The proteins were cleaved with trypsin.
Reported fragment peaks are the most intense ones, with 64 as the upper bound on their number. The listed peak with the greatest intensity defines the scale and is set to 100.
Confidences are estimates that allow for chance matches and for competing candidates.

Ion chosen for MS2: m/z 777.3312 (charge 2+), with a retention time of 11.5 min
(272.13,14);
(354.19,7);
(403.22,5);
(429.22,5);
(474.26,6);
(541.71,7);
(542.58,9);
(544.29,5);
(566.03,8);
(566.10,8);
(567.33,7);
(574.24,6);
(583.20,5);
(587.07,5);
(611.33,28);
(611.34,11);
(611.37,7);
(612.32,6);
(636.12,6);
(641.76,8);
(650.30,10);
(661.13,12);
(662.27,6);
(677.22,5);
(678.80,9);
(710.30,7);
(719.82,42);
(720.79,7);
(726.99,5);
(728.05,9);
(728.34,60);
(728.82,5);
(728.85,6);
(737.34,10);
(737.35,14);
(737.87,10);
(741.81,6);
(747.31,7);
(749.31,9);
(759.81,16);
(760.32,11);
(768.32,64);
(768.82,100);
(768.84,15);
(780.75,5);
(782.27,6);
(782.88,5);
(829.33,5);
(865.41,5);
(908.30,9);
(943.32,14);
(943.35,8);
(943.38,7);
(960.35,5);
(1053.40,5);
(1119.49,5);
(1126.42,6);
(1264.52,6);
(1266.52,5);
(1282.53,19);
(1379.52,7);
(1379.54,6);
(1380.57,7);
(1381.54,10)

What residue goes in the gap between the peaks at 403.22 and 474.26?
For a gap of 71.04, the match is alanine (A), with residue mass 71.04.

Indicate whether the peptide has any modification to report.
Yes, list phosphorylation on Y5.

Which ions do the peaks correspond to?
403.22: y3
474.26: y4
611.33: y5
1282.53: y10
641.76: y10²⁺
719.82: y11²⁺
272.13: b2
943.32: b7
1264.52: b10
1379.54: b11
728.34: parent-H3PO4²⁺
768.32: parent-H2O²⁺
768.82: parent-NH3²⁺

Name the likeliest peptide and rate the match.
* DRGQY[Phospho]QDHAIDR (almost certain)

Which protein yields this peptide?
Scaffold attachment factor B2 (SAFB2, Q14151), residues 772 to 783.

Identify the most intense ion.
At m/z 768.82: parent-NH3²⁺, corresponding to the whole peptide after loss of ammonia.

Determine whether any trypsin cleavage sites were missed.
The peptide has 1, after R2.